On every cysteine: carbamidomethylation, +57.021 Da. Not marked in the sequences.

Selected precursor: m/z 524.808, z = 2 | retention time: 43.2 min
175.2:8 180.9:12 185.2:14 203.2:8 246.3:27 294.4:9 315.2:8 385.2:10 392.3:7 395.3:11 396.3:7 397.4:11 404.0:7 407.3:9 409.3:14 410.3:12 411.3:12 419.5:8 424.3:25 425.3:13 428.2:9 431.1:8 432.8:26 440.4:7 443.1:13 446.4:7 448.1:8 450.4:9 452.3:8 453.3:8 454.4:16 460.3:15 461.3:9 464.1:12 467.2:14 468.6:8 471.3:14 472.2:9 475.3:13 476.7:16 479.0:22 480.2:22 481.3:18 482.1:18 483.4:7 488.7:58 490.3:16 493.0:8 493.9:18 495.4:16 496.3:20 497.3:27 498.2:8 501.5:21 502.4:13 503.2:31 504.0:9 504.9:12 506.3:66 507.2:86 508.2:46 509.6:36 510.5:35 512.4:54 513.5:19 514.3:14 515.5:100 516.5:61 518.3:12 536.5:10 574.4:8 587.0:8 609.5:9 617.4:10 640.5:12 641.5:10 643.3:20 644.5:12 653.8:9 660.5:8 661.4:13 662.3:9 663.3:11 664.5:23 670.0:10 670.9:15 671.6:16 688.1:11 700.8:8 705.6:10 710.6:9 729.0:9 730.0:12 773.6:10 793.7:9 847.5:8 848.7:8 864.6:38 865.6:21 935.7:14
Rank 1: LAAEQELIR[+6.0201] 99%
PTMs: a heavy SILAC label on R9 | Matched intensity: 16% | Bonds covered: 7 of 8 | Measured neutral mass: 1047.601 Da
Labelled peaks:
| m/z | ion |
|---|---|
| 185.2 | b2 |
| 294.4 | y2 |
| 385.2 | b4 |
| 407.3 | y3 |
| 468.6 | y8(2+) |
| 495.4 | b5-H2O |
| 515.5 | precursor-H2O(2+) |
| 536.5 | y4 |
| 664.5 | y5 |
| 793.7 | y6 |
| 864.6 | y7 |
| 865.6 | y7 M+1 |
| 935.7 | y8 |

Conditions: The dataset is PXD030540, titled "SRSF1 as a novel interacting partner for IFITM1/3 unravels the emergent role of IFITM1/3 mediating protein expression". Sample organism: Homo sapiens. Experimental condition: strain: SiHa; material: cell lysate streptavidin pull-down eluate; time: 24 h after transfection; extract: streptavidin affinity purification; silac mix: SBP-IFITM1 pull-down vs SBP-empty vector pull-down. Proteolysis: trypsin. MS2 spectra: CID, acquired on LTQ Orbitrap Elite. The fragment scans are low resolution (about ±0.5 m/z).